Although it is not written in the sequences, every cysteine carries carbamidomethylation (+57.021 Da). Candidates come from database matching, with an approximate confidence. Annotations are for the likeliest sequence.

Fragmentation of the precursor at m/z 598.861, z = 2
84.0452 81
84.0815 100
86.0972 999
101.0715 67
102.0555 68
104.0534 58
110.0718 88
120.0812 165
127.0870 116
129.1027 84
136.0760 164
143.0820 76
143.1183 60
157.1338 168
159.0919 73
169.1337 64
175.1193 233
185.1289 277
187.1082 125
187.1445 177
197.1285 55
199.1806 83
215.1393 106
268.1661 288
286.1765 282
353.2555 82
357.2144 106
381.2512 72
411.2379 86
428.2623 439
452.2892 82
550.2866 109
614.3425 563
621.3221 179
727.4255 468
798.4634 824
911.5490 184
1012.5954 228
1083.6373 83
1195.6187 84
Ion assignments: 175.1193 = y1 | 428.2623 = y4 | 614.3425 = y5 | 727.4255 = y6 | 798.4634 = y7 | 911.5490 = y8 | 1012.5954 = y9 | 1083.6373 = y10 | 185.1289 = b2 | 286.1765 = b3 | 411.2379 = y4-NH3 | 268.1661 = b3-H2O | 381.2512 = b4-H2O | 452.2892 = b5-H2O | 157.1338 = a2 | 169.1337 = internal-PV-CO | 187.1445 = internal-TI-CO | 197.1285 = internal-PV | 215.1393 = internal-TI | 357.2144 = internal-ATIA | 86.0972 = L/I immonium | 159.0919 = W immonium
Suggested sequence: IATIALWPVGR (confident, 99%)
Mods: none
Chemical formula: C57H93N15O13
Theoretical neutral mass: 1195.7077 Da
Bond coverage: 8 of 10
Measured neutral mass: 1195.707 Da
Stretches of unproven order: P8-G10

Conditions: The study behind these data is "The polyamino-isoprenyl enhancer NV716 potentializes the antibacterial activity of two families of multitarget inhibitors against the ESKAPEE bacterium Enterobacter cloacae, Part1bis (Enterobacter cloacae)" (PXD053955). Source species: Enterobacter cloacae. The sample: strain: ATCC 23355; material: cell lysate; extract: streptavidin enrichment of click-labelled proteins. Protein digestion was performed with trypsin. Tandem mass spectra were obtained on Q Exactive Plus. These are deconvoluted peaks, so an ion of higher charge, the precursor included, can appear at its 1+ m/z.